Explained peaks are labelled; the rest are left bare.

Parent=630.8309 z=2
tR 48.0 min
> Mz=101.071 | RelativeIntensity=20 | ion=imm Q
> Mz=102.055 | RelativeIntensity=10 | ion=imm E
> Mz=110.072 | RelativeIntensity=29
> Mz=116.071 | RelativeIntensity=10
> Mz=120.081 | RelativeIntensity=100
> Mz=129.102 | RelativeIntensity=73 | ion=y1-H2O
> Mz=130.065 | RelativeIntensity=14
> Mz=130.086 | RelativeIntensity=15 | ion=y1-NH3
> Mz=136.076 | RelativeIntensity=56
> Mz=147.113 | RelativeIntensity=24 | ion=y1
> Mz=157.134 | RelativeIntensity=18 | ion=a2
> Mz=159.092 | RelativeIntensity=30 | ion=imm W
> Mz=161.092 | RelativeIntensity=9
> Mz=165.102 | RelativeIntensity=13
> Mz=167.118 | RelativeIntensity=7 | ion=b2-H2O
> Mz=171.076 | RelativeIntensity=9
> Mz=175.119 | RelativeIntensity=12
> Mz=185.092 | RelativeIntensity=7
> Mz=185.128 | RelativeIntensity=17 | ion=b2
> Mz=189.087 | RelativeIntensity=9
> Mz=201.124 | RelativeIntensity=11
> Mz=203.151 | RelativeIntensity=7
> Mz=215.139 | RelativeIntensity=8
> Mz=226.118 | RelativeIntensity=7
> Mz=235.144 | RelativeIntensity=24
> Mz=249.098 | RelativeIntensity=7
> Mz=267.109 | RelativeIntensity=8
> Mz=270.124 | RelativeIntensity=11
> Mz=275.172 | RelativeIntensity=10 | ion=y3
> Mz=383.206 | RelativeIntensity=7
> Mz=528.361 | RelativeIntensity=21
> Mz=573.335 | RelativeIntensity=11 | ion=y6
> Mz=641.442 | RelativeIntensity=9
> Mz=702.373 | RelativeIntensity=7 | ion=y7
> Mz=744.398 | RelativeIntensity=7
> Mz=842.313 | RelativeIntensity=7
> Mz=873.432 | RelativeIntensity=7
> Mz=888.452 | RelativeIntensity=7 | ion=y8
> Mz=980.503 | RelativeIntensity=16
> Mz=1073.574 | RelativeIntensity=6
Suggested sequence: LASTWEGIQAGK
Confidence: 0.99
Other possibilities: none found
PTMs: none
Formula: C56H89N15O18
Calculated monoisotopic mass: 1259.6510 Da
Share of listed intensity explained: 37%
Cleavages seen: 6 of 11

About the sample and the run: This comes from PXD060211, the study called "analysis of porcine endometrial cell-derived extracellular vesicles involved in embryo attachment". The sample originates from Sus scrofa domesticus. Conditions of this sample: strain: primary endometrial cells; material: extracellular vesicles from cell culture medium; medium: DMEM without fetal bovine serum. Proteins were subjected to digestion with trypsin. Instrument: Q Exactive.